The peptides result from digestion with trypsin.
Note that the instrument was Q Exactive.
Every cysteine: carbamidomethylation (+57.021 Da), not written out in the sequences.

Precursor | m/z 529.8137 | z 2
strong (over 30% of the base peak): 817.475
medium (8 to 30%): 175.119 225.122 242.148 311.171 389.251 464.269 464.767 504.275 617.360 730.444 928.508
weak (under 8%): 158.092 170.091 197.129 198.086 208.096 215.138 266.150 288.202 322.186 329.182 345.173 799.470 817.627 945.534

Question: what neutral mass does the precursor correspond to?
1057.613 Da, found by subtracting 1.00728 from the m/z and multiplying the difference by 2.

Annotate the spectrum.
m/z 175.119: y1 +R
m/z 288.202: y2 +L
m/z 389.251: y3 +T
m/z 504.275: y4 +D
m/z 617.360: y5 +I
m/z 730.444: y6 +L
m/z 817.475: y7 +S
m/z 945.534: y8 +Q
m/z 242.148: b2 +IQ
m/z 329.182: b3 +S
m/z 158.092: y1-NH3
m/z 799.470: y7-H2O
m/z 928.508: y8-NH3
m/z 464.269: y8-H2O++
m/z 225.122: b2-NH3
m/z 311.171: b3-H2O
m/z 197.129: internal TL-H2O
m/z 215.138: internal TL
m/z 464.767: y8-H2O++ 13C

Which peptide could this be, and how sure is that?
- IQSLIDTLR 99%

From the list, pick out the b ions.
b2 and b3.

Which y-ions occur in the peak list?
y1, y2, y3, y4, y5, y6, y7 and y8.

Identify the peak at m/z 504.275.
m/z 504.275 is y4: the last 4 residues (DTLR), charge 1+.